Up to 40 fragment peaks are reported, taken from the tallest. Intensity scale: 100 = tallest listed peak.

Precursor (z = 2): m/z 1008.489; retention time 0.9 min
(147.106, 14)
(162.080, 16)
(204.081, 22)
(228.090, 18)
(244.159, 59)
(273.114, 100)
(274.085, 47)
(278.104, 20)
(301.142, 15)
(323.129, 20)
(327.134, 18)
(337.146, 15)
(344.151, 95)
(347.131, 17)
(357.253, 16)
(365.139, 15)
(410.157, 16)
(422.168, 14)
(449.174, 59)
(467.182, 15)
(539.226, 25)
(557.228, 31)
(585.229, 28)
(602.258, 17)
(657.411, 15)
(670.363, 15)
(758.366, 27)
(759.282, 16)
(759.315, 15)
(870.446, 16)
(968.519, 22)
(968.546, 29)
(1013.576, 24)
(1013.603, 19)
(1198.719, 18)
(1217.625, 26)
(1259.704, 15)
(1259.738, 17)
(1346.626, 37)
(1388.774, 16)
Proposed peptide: (cam)-SQALNVEAFENFAEYVK - less likely
Measured neutral mass: 2014.963 Da
Peak annotations:
- 273.114: b2
- 344.151: b3
- 1346.626: y11
- 1217.625: y10
- 327.134: b3-NH3
- 870.446: b8
- 670.363: b6

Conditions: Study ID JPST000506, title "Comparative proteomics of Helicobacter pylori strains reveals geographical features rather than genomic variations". Sample conditions: organism: Helicobacter pylori. Proteolysis: trypsin.